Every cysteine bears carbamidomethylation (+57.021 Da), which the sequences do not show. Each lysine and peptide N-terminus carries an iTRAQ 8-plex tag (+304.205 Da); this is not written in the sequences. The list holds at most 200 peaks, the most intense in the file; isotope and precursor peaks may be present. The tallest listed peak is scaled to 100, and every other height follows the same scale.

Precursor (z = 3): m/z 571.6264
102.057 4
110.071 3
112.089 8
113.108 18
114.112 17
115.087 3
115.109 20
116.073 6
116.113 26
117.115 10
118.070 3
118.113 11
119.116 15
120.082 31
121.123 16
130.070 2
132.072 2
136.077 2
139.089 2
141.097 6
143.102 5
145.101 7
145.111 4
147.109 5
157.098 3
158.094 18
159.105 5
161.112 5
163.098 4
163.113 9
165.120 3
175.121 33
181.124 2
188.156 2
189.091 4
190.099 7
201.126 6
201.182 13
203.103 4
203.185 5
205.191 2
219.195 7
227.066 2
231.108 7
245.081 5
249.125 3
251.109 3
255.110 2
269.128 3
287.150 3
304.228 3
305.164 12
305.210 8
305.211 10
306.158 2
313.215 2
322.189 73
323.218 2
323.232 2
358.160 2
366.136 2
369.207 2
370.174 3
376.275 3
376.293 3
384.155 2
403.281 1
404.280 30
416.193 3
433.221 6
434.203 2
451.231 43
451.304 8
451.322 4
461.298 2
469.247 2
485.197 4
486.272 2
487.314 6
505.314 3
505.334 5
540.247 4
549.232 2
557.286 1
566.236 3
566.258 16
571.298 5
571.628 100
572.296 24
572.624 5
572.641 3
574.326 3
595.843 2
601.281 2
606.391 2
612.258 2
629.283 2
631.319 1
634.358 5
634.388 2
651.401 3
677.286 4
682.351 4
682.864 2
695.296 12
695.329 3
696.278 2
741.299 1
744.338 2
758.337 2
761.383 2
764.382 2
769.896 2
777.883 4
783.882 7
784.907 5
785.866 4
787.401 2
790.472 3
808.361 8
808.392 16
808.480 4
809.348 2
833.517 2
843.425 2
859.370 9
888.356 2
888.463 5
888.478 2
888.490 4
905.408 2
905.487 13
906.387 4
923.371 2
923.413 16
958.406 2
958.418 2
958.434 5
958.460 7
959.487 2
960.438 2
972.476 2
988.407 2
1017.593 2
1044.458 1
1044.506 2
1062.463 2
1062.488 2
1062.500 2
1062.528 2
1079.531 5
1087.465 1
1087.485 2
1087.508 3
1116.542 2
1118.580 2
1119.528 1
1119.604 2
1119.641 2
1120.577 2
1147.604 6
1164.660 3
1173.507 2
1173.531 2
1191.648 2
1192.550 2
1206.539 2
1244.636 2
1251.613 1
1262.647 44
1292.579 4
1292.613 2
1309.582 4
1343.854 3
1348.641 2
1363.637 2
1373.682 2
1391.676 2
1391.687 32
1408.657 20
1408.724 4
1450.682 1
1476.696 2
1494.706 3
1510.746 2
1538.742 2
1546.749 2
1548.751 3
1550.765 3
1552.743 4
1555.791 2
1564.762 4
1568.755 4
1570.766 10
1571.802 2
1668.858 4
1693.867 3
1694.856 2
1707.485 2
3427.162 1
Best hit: VTERDLEDEFR (confident, 99%)
Modified residues: only the fixed ones
Chemical formula: C66[13C]7H117N20[15N]O26
Calculated mass: 1711.8684 Da
Explained intensity: 54%
Bonds covered: 10 of 10
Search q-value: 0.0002
Precursor neutral mass: 1711.857 Da
Fragment ions:
  175.121 y1
  322.189 y2
  451.231 y3
  566.258 y4
  695.296 y5
  808.392 y6
  923.413 y7
  1079.531 y8
  1309.582 y10
  404.280 b1
  505.334 b2
  790.472 b4
  905.487 b5
  1147.604 b7
  574.326 b7^2
  1262.647 b8
  1391.687 b9
  1538.742 b10
  769.896 b10^2
  158.094 y1-NH3
  305.164 y2-NH3
  433.221 y3-H2O
  434.203 y3-NH3
  549.232 y4-NH3
  677.286 y5-H2O
  905.408 y7-H2O
  906.387 y7-NH3
  1062.488 y8-NH3
  1292.579 y10-NH3
  487.314 b2-H2O
  888.463 b5-NH3
  1244.636 b8-H2O
  1373.682 b9-H2O
  761.383 b10-NH3^2
  376.293 a1
  1119.641 a7
  571.628 parent^3
  358.160 internal DLE
  112.089 imm(R-NH3)
  305.211 cleaved tag
  113.108 tag reporter
  114.112 tag reporter
  115.109 tag reporter
  116.113 tag reporter
  117.115 tag reporter
  118.113 tag reporter
  119.116 tag reporter

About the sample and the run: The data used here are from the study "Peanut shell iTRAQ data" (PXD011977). Source organism: Arachis hypogaea. The sample: run type: fraction series; material: shell; extract: high-pH reversed-phase peptide fraction; itraq channels: mixed treatment conditions. Cleavage enzyme: trypsin. Instrument | TripleTOF 5600.